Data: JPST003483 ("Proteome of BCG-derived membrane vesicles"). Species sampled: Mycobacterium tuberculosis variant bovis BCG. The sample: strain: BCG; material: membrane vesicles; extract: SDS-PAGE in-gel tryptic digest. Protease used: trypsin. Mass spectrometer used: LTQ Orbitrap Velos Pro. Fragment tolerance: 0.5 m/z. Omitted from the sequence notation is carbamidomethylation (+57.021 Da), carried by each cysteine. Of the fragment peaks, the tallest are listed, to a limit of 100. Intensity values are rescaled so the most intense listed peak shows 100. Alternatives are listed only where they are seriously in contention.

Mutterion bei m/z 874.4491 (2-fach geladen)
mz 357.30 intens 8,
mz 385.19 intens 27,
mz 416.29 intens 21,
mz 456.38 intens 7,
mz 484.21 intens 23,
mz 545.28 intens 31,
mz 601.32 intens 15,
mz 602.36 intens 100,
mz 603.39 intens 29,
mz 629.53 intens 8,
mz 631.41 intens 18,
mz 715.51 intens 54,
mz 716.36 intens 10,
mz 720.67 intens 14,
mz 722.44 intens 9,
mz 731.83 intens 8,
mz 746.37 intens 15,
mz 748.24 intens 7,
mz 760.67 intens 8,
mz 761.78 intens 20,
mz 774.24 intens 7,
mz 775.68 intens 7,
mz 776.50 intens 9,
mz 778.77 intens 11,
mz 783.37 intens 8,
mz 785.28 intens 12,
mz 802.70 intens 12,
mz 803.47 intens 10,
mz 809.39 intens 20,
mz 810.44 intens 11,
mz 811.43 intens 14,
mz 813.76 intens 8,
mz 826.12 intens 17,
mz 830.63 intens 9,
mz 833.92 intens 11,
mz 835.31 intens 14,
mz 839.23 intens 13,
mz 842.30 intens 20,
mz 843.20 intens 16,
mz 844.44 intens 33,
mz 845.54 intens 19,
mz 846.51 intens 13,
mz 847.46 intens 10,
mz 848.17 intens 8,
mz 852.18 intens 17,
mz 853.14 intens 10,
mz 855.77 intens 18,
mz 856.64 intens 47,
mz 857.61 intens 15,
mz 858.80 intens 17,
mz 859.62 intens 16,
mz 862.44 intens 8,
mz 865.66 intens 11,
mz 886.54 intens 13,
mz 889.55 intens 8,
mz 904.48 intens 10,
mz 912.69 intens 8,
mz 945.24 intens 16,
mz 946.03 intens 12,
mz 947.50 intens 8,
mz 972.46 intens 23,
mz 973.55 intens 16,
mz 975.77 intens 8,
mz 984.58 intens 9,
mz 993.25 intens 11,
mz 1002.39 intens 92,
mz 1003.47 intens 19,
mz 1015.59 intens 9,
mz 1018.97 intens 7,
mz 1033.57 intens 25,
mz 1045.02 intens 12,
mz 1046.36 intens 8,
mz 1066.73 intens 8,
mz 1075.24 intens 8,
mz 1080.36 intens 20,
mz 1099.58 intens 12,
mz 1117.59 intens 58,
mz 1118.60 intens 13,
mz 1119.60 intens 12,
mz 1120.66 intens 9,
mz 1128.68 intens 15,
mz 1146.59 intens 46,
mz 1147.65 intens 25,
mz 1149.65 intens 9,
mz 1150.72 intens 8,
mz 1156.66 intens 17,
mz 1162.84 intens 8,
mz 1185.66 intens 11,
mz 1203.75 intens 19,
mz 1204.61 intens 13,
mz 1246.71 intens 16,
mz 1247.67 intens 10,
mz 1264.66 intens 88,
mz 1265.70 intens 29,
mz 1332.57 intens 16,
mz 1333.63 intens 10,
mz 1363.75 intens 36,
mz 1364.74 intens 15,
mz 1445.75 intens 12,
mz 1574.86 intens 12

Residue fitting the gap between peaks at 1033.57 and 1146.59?
The distance between the peaks is 113.02, which fits the residue mass of leucine or isoleucine (L/I), 113.08.

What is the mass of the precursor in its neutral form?
The neutral mass is 1746.884 Da, from (m/z − 1.00728) × 2.

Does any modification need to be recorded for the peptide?
No.

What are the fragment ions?
416.29 [y3 +LQR], 545.28 [y4 +E], 602.36 [y5 +G], 715.51 [y6 +L], 844.44 [y7 +E], 1002.39 [y9 +GT], 1117.59 [y10 +D], 1264.66 [y11 +F], 1363.75 [y12 +V], 385.19 [b4], 484.21 [b5 +V], 631.41 [b6 +F], 746.37 [b7 +D], 904.48 [b9 +GT], 1033.57 [b10 +E], 1146.59 [b11 +L], 1203.75 [b12 +G], 1332.57 [b13 +E], 1445.75 [b14 +L], 984.58 [y9-H2O], 1099.58 [y10-H2O], 886.54 [b9-H2O], 1015.59 [b10-H2O], 1128.68 [b11-H2O], 1185.66 [b12-H2O], 357.30 [a4], 456.38 [a5], 865.66 [p-H2O++], 716.36 [y6 iso1], 845.54 [y7 iso1], 1003.47 [y9 iso1], 1118.60 [y10 iso1], 1147.65 [b11 iso1], 1204.61 [b12 iso1], 1265.70 [y11 iso1], 1333.63 [b13 iso1], 1364.74 [y12 iso1]

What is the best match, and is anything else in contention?
- GDLVVFDGTELGELQR (0.99)

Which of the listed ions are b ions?
b4, b5, b6, b7, b9, b10, b11, b12, b13 and b14.

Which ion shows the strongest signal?
That's y5 at m/z 602.36, in other words the last 5 residues (GELQR), charge 1+.